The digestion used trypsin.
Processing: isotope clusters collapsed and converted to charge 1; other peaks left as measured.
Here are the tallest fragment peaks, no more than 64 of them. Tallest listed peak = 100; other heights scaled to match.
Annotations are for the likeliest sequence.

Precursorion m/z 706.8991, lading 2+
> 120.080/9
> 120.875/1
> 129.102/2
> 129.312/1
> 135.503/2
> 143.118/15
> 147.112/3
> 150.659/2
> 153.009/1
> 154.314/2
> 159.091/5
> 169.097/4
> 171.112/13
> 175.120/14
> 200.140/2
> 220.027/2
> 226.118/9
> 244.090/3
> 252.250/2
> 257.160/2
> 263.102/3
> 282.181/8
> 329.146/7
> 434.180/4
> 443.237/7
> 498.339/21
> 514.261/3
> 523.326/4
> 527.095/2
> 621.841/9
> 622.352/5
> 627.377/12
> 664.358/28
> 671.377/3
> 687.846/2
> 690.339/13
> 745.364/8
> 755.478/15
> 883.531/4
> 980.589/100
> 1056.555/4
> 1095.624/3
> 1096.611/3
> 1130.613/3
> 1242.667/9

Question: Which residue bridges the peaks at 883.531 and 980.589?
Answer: Observed difference: 97.058. Matching residue: proline (P). Residue mass: 97.053.

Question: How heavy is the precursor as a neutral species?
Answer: Taking the proton mass 1.00728 off the m/z and then multiplying by 2 gives 1411.784 Da.

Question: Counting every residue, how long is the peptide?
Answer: Length: 12 residues.

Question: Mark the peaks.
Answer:
175.120  y(1) +R
498.339  y(4) +PLL
627.377  y(5) +E
755.478  y(6) +K
883.531  y(7) +Q
980.589  y(8) +P
1095.624  y(9) +D
1242.667  y(10) +F
621.841  y(10) 2+
671.377  y(11) 2+ +V
171.112  b(2) +AV
143.118  a(2)
226.118  int. PQ
257.160  int. QK
263.102  int. FD
120.080  immonium F

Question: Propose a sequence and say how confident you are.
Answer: AVFDPQKEPLLR (confidence 99%)

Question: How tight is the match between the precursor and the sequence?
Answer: Taking 706.8985 as the calculated m/z, the error equals +0.9 ppm.